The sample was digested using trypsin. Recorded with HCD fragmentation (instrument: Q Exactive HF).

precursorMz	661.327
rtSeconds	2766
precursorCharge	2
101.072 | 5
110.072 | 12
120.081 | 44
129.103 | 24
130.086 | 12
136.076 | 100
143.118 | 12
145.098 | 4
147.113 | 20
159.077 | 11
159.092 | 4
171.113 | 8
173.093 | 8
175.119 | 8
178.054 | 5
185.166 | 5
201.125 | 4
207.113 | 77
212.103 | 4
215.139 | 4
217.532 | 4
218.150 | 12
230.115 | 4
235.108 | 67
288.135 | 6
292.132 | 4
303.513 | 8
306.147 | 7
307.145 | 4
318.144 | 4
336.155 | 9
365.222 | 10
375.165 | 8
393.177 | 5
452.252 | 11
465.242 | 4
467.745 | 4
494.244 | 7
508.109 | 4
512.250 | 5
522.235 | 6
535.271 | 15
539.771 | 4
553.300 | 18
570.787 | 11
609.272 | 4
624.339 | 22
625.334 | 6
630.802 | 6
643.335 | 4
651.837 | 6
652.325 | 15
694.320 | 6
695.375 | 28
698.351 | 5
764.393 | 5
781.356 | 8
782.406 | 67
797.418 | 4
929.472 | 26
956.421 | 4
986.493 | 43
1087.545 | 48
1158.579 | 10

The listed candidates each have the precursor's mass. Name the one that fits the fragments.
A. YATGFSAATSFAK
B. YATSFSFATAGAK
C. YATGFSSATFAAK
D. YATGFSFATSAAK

Answer: A
Number of matched b and y ions: 16 for A, 7 for B, 12 for C and 12 for D.

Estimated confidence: near certain
Peak annotations: 120.081 = imm. F | 129.103 = y1-H2O | 130.086 = y1-NH3 | 136.076 = imm. Y | 145.098 = internal AT-CO | 147.113 = y1 | 159.077 = internal TG | 173.093 = internal AT | 201.125 = y2-NH3 | 207.113 = a2 | 212.103 = internal ATG-H2O | 218.150 = y2 | 230.115 = internal ATG | 235.108 = b2 | 288.135 = internal TGF-H2O | 292.132 = internal GFS | 306.147 = internal TGF | 318.144 = b3-H2O | 336.155 = b3 | 365.222 = y3 | 375.165 = b4-H2O | 393.177 = b4 | 452.252 = y4 | 465.242 = y9++ | 522.235 = b5-H2O | 535.271 = y11-H2O++ | 553.300 = y5 | 570.787 = y12-H2O++ | 609.272 = b6-H2O | 624.339 = y6 | 652.325 = prec-H2O++ | 695.375 = y7 | 764.393 = y8-H2O | 782.406 = y8 | 929.472 = y9 | 986.493 = y10 | 1087.545 = y11 | 1158.579 = y12